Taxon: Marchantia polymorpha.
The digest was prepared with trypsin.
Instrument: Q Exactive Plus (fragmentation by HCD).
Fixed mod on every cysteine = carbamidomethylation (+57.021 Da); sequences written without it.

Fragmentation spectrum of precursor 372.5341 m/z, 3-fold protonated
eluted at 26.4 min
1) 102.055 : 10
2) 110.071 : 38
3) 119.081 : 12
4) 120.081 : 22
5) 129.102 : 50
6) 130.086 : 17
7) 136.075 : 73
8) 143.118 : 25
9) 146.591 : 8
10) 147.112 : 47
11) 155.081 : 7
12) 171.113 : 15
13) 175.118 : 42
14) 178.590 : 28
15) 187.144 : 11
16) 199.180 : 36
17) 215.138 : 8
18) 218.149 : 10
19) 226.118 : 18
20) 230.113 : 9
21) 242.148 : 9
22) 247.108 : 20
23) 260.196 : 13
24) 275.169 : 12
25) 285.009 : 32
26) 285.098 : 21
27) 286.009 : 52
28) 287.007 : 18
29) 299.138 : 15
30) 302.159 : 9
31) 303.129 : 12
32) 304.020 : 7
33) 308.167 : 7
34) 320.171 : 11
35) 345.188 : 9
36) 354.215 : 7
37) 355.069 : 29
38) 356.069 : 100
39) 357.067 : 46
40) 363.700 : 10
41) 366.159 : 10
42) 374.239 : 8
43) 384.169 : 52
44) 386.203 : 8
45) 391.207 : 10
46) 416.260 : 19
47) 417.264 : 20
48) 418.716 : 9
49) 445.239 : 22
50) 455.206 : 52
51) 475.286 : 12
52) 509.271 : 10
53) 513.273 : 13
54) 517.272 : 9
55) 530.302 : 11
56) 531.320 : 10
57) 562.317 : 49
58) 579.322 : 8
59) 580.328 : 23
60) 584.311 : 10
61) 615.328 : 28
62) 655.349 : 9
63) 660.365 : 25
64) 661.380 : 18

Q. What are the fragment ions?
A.
y1 +K 147.112
y2 +L 260.196
y3 +N 374.239
y4 +T 475.286
y5 +S 562.317
y6 +V 661.380
b2 +HM[Oxidation] 285.098
b3 +V 384.169
b4 +A 455.206
y1-H2O 129.102
y1-NH3 130.086
b3-CH4SO 320.171
b3-H2O 366.159
b4-CH4SO 391.207
int(STN) 303.129
H immonium 110.071

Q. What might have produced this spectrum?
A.
  HM[Oxidation]VAVSTNLK: 99%

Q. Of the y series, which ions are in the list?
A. y1, y2, y3, y4, y5 and y6.

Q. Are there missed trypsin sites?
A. None.

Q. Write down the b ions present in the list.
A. b2, b3 and b4.

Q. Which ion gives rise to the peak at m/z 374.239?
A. The signal at m/z 374.239 is annotated y3: the last 3 residues (NLK), charge 1+.